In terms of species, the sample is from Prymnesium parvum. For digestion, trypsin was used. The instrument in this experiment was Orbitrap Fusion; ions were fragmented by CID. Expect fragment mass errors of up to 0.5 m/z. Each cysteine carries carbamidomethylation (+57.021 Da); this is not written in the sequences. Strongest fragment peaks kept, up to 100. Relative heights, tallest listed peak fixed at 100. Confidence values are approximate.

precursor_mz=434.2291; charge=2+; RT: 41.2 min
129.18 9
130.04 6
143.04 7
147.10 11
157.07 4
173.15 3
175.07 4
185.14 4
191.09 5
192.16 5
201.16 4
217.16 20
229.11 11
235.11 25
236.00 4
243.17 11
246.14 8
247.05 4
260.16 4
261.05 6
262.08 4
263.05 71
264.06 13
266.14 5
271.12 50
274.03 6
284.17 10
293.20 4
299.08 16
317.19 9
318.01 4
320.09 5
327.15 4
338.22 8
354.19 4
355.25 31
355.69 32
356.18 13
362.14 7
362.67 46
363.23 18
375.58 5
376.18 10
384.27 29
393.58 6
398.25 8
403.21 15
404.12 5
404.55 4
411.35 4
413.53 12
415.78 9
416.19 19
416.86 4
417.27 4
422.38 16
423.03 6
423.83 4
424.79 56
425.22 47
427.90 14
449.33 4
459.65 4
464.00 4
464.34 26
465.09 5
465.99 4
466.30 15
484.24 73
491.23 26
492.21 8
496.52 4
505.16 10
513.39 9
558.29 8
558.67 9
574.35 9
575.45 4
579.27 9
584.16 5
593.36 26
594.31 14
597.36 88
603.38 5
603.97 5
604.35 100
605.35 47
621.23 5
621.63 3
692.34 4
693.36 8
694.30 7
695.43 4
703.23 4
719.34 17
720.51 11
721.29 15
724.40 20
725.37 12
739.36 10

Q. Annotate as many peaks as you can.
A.
147.10,y1 +K
284.17,y2 +H
355.25,y3 +A
484.24,y4 +E
597.36,y5 +L
355.69,y6 2+ +I
271.12,b2 +[+27.9949]-EI
384.27,b3 +L
513.39,b4 +E
721.29,b6 +AH
266.14,y2-H2O
338.22,y3-NH3
466.30,y4-H2O
243.17,a2
424.79,p-H2O 2+

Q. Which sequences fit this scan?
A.
* [+27.9949]-EILEAHK (prob. 0.90)